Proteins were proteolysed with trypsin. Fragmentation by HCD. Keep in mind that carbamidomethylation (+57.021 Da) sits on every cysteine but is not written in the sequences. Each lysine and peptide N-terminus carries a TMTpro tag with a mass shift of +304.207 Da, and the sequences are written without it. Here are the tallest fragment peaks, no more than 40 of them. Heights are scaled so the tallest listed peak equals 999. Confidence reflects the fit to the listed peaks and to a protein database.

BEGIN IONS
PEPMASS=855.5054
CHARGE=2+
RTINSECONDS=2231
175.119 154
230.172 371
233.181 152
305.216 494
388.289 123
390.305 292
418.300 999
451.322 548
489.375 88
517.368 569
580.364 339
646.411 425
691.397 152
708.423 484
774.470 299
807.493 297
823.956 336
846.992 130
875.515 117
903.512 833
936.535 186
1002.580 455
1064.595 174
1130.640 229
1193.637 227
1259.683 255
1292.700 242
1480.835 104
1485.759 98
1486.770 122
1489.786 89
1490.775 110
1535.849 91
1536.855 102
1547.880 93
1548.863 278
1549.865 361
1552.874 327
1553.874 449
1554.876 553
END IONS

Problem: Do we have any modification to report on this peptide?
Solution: No, nothing to report.

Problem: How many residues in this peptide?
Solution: A total of 9 residues.

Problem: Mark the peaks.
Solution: 451.322 [y1], 580.364 [y2], 708.423 [y3], 807.493 [y4], 936.535 [y5], 1064.595 [y6], 1193.637 [y7], 1292.700 [y8], 418.300 [b1], 517.368 [b2], 646.411 [b3], 774.470 [b4], 903.512 [b5], 1002.580 [b6], 1130.640 [b7], 1259.683 [b8], 691.397 [y3-NH3], 390.305 [a1], 489.375 [a2], 875.515 [a5], 846.992 [p-NH3++], 305.216 [intact tag]

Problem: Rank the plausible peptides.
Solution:
* LVEQEVQEK	99%

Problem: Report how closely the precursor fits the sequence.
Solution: With a calculated m/z of 855.5001, the error comes to +6.2 ppm.